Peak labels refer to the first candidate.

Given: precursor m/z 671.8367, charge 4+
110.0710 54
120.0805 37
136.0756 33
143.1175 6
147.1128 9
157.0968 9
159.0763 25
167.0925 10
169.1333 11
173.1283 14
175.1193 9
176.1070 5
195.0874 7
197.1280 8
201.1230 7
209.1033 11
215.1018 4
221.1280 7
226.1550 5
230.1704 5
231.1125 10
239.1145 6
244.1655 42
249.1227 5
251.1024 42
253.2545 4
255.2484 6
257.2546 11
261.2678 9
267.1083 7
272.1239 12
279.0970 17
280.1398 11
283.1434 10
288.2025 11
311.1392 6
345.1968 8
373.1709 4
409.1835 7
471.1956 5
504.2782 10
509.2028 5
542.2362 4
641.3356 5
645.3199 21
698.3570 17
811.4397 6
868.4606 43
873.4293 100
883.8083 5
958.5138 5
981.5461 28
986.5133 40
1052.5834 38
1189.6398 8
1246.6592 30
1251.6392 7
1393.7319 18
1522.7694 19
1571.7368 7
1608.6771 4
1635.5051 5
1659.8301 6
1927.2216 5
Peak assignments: 110.0710 (Imm-H); 868.4606 (y8); 251.1024 (int DY-CO); 1052.5834 (y10); 120.0805 (Imm-F); 136.0756 (Imm-Y); 1246.6592 (y12); 981.5461 (y9); 159.0763 (b2); 1522.7694 (y14); 1393.7319 (y13); 279.0970 (int DY); 698.3570 (y6); 173.1283 (int TV-CO); 272.1239 (int GVD); 280.1398 (int AAH); 288.2025 (y2); 209.1033 (int AH); 504.2782 (y4); 283.1434 (int YF-CO); 231.1125 (int FT-H2O); 167.0925 (int GH-CO); 175.1193 (y1); 157.0968 (int GV); 1189.6398 (y11); 409.1835 (int AAHE); 267.1083 (int HE); 201.1230 (int TV); 195.0874 (int GH); 221.1280 (int FT-CO); 811.4397 (y7); 239.1145 (int HE-CO); 1659.8301 (y15); 311.1392 (int YF); 641.3356 (y5); 249.1227 (int FT); 471.1956 (int HEFG); 215.1018 (int VD); 373.1709 (b4)
Interpretation: TGVDYFTVAAHEFGHALGLGHSEIR
Est. probability: 99%
Could also be: nothing close
PTMs: none
Calculated mass: 2683.3143 Da
Precursor error: +1.3 ppm
Share of listed intensity explained: 64%
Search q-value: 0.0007
Measured neutral mass: 2683.318 Da
Order not fixed by the main ion series: T1-G2, V3-D4, Y5-A10, S22-E23

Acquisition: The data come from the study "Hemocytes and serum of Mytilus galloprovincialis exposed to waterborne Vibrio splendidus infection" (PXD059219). The sample was obtained from Mytilus galloprovincialis. Recorded for this sample: run type: fraction series; material: hemocytes; tmt mix: 5 control and 5 Vibrio splendidus infected pools; fraction: high pH fraction 5. Proteins were cut into peptides with trypsin. Instrument used: LTQ Orbitrap Elite.